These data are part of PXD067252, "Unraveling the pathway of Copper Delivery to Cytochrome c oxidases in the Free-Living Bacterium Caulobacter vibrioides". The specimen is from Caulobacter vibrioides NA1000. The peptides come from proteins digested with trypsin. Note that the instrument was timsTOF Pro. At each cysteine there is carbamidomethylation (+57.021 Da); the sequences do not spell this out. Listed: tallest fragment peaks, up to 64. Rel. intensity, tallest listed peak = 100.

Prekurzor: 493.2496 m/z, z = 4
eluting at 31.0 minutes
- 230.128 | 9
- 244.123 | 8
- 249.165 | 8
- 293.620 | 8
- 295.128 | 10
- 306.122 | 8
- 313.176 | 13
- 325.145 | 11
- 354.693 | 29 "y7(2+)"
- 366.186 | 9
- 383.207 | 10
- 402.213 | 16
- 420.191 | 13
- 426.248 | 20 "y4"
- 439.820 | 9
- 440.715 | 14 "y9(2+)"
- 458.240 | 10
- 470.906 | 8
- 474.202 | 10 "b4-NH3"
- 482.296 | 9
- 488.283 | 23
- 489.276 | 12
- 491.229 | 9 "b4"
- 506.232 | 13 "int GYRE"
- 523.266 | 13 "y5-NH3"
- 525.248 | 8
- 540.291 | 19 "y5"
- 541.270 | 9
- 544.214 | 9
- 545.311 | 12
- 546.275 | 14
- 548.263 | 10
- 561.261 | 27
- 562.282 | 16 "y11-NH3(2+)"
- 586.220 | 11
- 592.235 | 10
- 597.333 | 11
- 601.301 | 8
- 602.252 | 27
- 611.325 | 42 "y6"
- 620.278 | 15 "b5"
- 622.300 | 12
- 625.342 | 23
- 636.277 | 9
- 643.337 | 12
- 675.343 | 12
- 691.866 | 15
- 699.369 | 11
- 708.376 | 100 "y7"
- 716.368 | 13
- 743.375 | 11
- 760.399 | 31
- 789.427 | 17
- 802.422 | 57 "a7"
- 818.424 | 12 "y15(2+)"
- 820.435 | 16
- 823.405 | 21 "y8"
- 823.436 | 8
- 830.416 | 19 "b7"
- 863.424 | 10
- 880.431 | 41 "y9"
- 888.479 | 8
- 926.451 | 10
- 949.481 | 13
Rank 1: NGYREPLFLGDPANHAAK
Probability correct: 99%
Formula: C88H132N26O26 | Theoretical neutral mass: 1968.9806 Da | Precursor mass error: -5.7 ppm | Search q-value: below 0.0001 | Protein: Two-component response regulator (CCNA_02783, A0A0H3CD37)